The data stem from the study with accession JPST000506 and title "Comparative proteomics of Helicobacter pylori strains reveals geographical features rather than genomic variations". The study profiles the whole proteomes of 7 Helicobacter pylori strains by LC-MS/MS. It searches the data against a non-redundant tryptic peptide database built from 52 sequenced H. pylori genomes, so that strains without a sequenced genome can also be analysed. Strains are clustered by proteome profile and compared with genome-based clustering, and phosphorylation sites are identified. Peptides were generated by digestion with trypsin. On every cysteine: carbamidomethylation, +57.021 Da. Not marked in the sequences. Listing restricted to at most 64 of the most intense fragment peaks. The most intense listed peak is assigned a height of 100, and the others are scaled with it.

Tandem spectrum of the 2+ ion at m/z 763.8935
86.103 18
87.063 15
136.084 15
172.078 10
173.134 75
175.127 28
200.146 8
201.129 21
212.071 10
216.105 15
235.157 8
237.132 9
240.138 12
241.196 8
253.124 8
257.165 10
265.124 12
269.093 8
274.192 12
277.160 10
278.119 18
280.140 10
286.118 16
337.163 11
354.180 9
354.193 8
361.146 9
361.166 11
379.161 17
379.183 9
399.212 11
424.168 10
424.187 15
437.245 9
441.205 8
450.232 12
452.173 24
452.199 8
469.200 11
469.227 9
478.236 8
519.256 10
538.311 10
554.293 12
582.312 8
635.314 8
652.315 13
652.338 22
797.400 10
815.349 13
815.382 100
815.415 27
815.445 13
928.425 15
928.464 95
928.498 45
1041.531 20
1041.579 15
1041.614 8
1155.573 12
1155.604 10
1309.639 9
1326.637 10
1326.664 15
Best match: SLGNNLLYNTYVR
Assignment confidence: 99%
PTMs: none
Calculated mass: 1525.7889 Da
Error: -10.8 ppm
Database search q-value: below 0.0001
Neutral mass: 1525.772 Da
Fragment annotation:
m/z 175.127: y1 +R
m/z 274.192: y2 +V
m/z 437.245: y3 +Y
m/z 538.311: y4 +T
m/z 652.338: y5 +N
m/z 815.415: y6 +Y
m/z 928.498: y7 +L
m/z 1041.579: y8 +L
m/z 1155.604: y9 +N
m/z 635.314: y10++ +N
m/z 1326.664: y11 +G
m/z 201.129: b2 +SL
m/z 257.165: y2-NH3
m/z 797.400: y6-H2O
m/z 399.212: y6-H2O++
m/z 1309.639: y11-NH3
m/z 240.138: b3-H2O
m/z 354.180: b4-H2O
m/z 469.200: b5-NH3
m/z 582.312: b6-NH3
m/z 173.134: a2
m/z 286.118: int GNN
m/z 379.161: int YNT
m/z 478.236: int NTYV